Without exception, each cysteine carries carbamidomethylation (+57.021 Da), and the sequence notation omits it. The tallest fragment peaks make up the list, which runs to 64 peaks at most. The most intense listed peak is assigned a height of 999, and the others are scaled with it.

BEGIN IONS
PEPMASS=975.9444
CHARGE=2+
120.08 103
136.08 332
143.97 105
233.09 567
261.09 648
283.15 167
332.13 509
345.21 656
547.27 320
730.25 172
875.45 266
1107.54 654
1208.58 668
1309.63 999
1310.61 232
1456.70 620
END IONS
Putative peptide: EMAYFTTMTTQVSDPTK (99%)
Mods: none; Monoisotopic mass: 1949.8751 Da; Precursor mass error: -0.4 ppm; Bond coverage: 9 of 16; Protein: dihydrofolate reductase (LOC113504124, A0A7E5WNX6); Residues: 31-47; Organism: Trichoplusia ni; Residues the ladder does not order: E1-M2, M8-T9, T10-V12, S13-D14, P15-K17
Peak assignments:
120.08: imm F
136.08: imm Y
233.09: a2
261.09: b2
332.13: b3
345.21: y3
547.27: y5
875.45: y8
1107.54: y10
1208.58: y11
1309.63: y12
1456.70: y13

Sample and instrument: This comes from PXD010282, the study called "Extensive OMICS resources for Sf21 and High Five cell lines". The study's record names Spodoptera frugiperda and Trichoplusia ni. Sample details: strain: High Five; material: cells; extract: tryptic peptides, high pH reversed-phase prefractionated; method: MaxQuant Andromeda peak list, HCD FTMS. The proteins underwent trypsin digestion. The software merged each recognised isotope cluster into one peak at charge 1.